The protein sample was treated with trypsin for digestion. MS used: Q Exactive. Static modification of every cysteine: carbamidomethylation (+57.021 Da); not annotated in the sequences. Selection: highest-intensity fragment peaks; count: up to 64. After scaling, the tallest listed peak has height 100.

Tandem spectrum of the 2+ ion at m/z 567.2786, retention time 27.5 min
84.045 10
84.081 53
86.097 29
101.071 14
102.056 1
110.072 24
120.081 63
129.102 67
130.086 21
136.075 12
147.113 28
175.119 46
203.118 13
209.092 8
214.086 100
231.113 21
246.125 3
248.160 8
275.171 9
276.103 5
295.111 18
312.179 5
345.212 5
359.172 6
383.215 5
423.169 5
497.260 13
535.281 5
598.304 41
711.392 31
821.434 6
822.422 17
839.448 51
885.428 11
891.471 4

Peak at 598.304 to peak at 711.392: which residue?
Taking the difference yields 113.088, in agreement with leucine or isoleucine (L/I), residue mass 113.084.

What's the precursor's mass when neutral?
M = (m/z − 1.00728) × 2 = 1132.543 Da.

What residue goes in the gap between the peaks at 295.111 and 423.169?
With a residue mass of 128.059, glutamine (Q) matches the gap of 128.058.

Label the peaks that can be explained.
175.119 y1, 312.179 y2, 383.215 y3, 497.260 y4, 598.304 y5, 711.392 y6, 839.448 y7, 295.111 b2, 423.169 b3, 821.434 y7-H2O, 822.422 y7-NH3, 231.113 b2-CH4SO, 359.172 b3-CH4SO, 535.281 prec-CH4SO^2, 276.103 internal M(+15.99)Q, 84.045 immonium Q-NH3, 86.097 immonium L/I, 101.071 immonium Q, 110.072 immonium H, 120.081 immonium F

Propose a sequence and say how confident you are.
FM(+15.99)QLTNAHR
Assignment confidence: high
Competing matches: none

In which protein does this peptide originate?
ATP synthase subunit O, mitochondrial (At5g13450, Q96251), residues 148 to 156; the same sequence is also encoded elsewhere (other genes: 2).